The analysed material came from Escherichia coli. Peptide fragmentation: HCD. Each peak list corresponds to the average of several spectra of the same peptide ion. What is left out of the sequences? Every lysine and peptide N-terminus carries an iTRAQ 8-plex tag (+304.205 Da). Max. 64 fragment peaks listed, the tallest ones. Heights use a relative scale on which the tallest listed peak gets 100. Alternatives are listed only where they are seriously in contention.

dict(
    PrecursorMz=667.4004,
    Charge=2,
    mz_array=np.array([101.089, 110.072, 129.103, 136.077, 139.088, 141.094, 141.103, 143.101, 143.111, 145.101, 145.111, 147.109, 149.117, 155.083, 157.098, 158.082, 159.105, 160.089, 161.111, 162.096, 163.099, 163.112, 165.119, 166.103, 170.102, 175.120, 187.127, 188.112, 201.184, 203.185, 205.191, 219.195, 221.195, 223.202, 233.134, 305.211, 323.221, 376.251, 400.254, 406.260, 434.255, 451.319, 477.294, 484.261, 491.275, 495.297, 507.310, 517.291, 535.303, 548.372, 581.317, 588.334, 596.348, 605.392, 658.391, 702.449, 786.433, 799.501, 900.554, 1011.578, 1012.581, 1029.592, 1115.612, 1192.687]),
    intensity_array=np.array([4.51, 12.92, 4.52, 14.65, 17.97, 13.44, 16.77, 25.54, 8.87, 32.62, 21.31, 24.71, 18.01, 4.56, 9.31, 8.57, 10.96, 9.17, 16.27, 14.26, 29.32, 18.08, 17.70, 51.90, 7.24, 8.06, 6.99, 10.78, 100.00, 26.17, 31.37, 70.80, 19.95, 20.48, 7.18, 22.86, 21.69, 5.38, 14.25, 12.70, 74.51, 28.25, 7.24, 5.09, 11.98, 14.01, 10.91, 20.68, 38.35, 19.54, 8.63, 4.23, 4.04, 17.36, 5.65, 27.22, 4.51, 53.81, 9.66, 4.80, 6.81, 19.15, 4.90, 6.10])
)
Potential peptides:
1. ETPPGPK	99%
Elemental formula: C46[13C]14H100N14[15N]2O17; Intensity explained: 30%; Bond coverage: 6 of 6; From protein: Catalase HPII (katE, P21179); Taxon: Escherichia coli; Residues whose order the peaks leave open: none
Interpreted peaks: y1 at 451.32; y2 at 548.37; y3 at 605.39; y4 at 702.45; y5 at 799.50; y5(2+) at 400.25; y6 at 900.55; b1 at 434.26; b2 at 535.30; b5 at 786.43; b2-H2O at 517.29; a1 at 406.26; a2 at 507.31; precursor-H2O(2+) at 658.39; tag ion at 305.21